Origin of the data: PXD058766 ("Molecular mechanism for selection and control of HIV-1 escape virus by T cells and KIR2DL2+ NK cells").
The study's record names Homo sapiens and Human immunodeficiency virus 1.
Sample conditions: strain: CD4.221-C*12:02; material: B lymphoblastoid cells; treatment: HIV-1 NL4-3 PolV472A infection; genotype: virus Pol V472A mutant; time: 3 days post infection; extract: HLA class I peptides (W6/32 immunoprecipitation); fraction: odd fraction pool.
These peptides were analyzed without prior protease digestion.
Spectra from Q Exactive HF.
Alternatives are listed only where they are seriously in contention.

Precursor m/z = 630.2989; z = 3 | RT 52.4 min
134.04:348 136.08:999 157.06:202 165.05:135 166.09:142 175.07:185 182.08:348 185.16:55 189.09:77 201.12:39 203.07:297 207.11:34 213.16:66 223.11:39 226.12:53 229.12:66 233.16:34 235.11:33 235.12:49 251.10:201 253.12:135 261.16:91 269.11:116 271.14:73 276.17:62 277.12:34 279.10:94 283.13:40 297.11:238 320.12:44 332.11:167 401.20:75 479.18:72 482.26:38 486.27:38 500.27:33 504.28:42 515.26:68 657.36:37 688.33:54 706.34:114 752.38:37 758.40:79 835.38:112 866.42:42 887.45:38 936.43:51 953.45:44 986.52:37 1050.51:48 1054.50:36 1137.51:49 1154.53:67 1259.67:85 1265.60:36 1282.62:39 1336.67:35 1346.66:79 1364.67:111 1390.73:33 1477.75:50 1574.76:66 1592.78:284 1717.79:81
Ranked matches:
#1 SDEFKVETSNKVLDYD: 0.99
Formula: C82H125N19O32; Calculated monoisotopic mass: 1887.8738 Da; Bonds covered: 14 of 15; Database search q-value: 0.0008; Protein match: Disintegrin and metalloproteinase domain-containing protein 10 (ADAM10, O14672); Position in protein: 83-98; Protein's organism: Homo sapiens; Neutral mass: 1887.875 Da
Assignments: 134.04 = y1, 297.11 = y2, 752.38 = y6, 866.42 = y7, 953.45 = y8, 1054.50 = y9, 1282.62 = y11, 203.07 = b2, 332.11 = b3, 479.18 = b4, 706.34 = b6, 835.38 = b7, 936.43 = b8, 1137.51 = b10, 1265.60 = b11, 1364.67 = b12, 1477.75 = b13, 1592.78 = b14, 279.10 = y2-H2O, 688.33 = b6-H2O, 1346.66 = b12-H2O, 1574.76 = b14-H2O, 175.07 = a2, 1336.67 = a12, 185.16 = int. VL-CO, 189.09 = int. TS, 201.12 = int. VE-CO, 213.16 = int. VL, 229.12 = int. VE, 276.17 = int. FK, 277.12 = int. EF, 504.28 = int. EFKV, 136.08 = immonium Y